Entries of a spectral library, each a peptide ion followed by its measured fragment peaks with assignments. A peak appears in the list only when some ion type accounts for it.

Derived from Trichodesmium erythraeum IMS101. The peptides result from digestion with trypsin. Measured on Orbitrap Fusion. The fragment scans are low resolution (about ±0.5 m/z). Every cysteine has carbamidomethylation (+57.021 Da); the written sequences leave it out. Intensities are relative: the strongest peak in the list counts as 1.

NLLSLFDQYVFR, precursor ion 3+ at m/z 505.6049
136.0:0.37 "Y immonium"
158.0:0.15 "y1-NH3"
175.0:0.39 "y1"
200.1:0.92 "a2"
228.0:0.45 "b2"
305.0:0.33 "y2-NH3"
322.1:0.65 "y2"
341.2:0.38 "b3"
410.1:0.44 "b4-H2O"
414.0:0.12 "y6++"
421.2:0.86 "y3"
422.2:0.19 "y3 M+1"
428.1:0.21 "b4"
523.3:0.12 "b5-H2O"
584.2:1.00 "y4"
585.2:0.41 "y4 M+1"
695.3:0.52 "y5-NH3"
696.2:0.28 "y5-NH3 M+1"
712.3:0.41 "y5"
713.3:0.17 "y5 M+1"
827.3:0.46 "y6"
828.3:0.26 "y6 M+1"
974.3:0.24 "y7"
ID confidence: very strong

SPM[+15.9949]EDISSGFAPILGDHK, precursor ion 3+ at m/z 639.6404
129.0:0.34 "y1-H2O"
147.1:0.41 "y1"
185.0:0.33 "b2"
284.1:0.62 "y2"
456.2:0.45 "y4"
558.2:0.33 "b5-H2O"
569.2:0.61 "y5"
576.2:0.45 "b5"
682.2:0.36 "y6"
689.2:0.41 "b6"
729.3:0.34 "y14++"
779.3:1.00 "y7"
ID confidence: very strong

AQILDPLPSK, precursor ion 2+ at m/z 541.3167
129.1:0.16 "y1-H2O"
147.1:0.12 "y1"
183.0:0.42 "b2-NH3"
200.0:0.62 "b2"
234.1:0.14 "y2"
296.1:0.07 "b3-NH3"
313.1:0.12 "b3"
331.1:1.00 "y3"
656.2:0.15 "y6"
657.3:0.08 "y6 M+1"
769.4:0.31 "y7"
882.4:0.34 "y8"
883.4:0.18 "y8 M+1"
ID confidence: very strong

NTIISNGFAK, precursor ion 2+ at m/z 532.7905
129.1:0.16 "y1-H2O"
147.1:0.07 "y1"
188.1:0.30 "a2"
198.0:0.29 "b2-H2O"
201.1:0.06 "y2-NH3"
216.1:0.25 "b2"
218.1:0.12 "y2"
311.1:0.18 "b3-H2O"
329.1:0.10 "b3"
365.2:0.07 "y3"
422.2:0.15 "y4"
501.2:0.06 "a5"
519.2:0.07 "y5-NH3"
536.2:0.16 "y5"
537.2:0.06 "y5 M+1"
605.3:0.07 "y6-H2O"
606.2:0.07 "y6-NH3"
623.2:0.77 "y6"
624.2:0.18 "y6 M+1"
700.3:0.13 "b7"
718.3:0.20 "y7-H2O"
736.3:1.00 "y7"
737.4:0.38 "y7 M+1"
829.3:0.09 "b8-H2O"
849.4:0.37 "y8"
850.4:0.21 "y8 M+1"
ID confidence: very strong

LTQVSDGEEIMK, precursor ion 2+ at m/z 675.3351
129.0:0.16 "y1-H2O"
187.0:0.29 "a2"
215.0:0.15 "b2"
278.2:0.26 "y2"
391.1:0.26 "y3"
502.2:0.34 "y4-H2O"
520.2:0.18 "y4"
631.2:0.23 "y5-H2O"
688.3:0.25 "y6-H2O"
706.2:0.37 "y6"
821.1:0.36 "y7"
908.3:1.00 "y8"
909.3:0.33 "y8 M+1"
1007.4:0.44 "y9"
1008.3:0.25 "y9 M+1"
1118.4:0.23 "y10-NH3"
1236.4:0.18 "y11"
ID confidence: very strong

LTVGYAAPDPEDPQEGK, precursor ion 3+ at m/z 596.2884
136.1:0.16 "Y immonium"
147.1:0.12 "y1"
204.1:0.12 "y2"
215.1:0.08 "b2"
315.1:0.10 "y3-H2O"
333.2:0.18 "y3"
450.1:0.19 "y8++"
461.2:0.08 "y4"
558.2:1.00 "y5"
658.3:0.11 "b7-H2O"
673.2:0.20 "y6"
802.3:0.17 "y7"
803.3:0.10 "y7 M+1"
899.3:0.42 "y8"
1111.4:0.08 "y10"
ID confidence: very strong